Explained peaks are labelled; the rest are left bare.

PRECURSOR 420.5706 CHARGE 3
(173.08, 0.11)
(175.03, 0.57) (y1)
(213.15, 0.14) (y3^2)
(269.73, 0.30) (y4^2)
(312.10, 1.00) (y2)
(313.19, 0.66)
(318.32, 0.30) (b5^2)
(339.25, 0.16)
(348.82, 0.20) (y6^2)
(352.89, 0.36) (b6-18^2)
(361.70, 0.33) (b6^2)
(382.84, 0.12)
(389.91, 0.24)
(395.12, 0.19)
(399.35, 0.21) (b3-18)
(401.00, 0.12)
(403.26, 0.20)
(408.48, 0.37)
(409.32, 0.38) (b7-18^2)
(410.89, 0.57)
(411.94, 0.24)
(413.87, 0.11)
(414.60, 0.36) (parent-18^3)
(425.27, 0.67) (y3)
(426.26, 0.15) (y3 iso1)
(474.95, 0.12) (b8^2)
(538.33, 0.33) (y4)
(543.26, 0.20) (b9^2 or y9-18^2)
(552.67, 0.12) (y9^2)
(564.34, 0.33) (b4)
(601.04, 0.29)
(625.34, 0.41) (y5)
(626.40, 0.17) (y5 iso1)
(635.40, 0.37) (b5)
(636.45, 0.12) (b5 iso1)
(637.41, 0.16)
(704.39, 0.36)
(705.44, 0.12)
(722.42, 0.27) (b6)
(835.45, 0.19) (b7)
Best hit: RPYFASLLHR (confidence 0.99)
Calculated monoisotopic mass: 1258.6935 Da | Protein: Uncharacterized protein (Tb11.01.2650, Q383J1) | Taxon: Trypanosoma brucei | Measured neutral mass: 1258.690 Da | Order taken from the database: P2-F4

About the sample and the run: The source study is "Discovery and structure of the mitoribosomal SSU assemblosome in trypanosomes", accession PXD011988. Sample organism: Trypanosoma brucei brucei TREU927. Experimental condition: strain: TREU927; material: affinity-purified mitoribosomal small subunit assembly intermediate. The digestion used trypsin. Run on LTQ Orbitrap Elite. Fragment m/z values are accurate only to about 0.5.